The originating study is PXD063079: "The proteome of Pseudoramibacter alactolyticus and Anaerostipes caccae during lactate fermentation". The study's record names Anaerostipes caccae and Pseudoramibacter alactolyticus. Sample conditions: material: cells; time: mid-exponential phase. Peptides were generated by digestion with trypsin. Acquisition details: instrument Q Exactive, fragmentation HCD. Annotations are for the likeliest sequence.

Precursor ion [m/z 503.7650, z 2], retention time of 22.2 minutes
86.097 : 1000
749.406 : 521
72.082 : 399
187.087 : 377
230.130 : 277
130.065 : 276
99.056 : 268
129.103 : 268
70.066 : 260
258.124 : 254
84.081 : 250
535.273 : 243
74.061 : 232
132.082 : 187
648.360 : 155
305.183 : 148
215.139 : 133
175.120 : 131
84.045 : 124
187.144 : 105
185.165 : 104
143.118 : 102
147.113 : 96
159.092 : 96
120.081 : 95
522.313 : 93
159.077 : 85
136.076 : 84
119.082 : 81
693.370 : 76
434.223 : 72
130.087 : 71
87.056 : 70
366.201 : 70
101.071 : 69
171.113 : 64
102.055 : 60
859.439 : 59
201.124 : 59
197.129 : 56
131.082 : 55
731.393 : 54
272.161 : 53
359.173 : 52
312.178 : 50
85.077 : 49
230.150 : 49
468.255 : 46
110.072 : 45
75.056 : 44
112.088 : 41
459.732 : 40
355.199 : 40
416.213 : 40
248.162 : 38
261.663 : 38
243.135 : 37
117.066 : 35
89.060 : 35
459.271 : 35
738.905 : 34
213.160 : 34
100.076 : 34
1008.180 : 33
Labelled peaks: 147.11: y1 +K, 248.16: y2 +T, 305.18: y3 +G, 434.22: y4 +E, 535.27: y5 +T, 648.36: y6 +I, 749.41: y7 +T, 258.12: b2 +AW, 359.17: b3 +T, 129.10: y1-H2O, 130.09: y1-NH3, 230.15: y2-H2O, 416.21: y4-H2O, 731.39: y7-H2O, 366.20: y7-H2O++, 459.73: y8-NH3++, 230.13: a2, 131.08: int(GT-CO), 159.08: int(GT), 187.14: int(TI-CO), 197.13: int(TI-H2O), 215.14: int(TI), 74.06: imm T, 84.05: imm E-H2O, 84.08: imm K-NH3, 86.10: imm L/I, 102.06: imm E, 159.09: imm W
Rank 1: AWTITEGTK (prob. 99%)
Mods: none
Chemical formula: C45H71N11O15
Theoretical neutral mass: 1005.5131 Da
Error: +2.3 ppm
Organism: Anaerostipes caccae
Order not fixed by the main ion series: A1-W2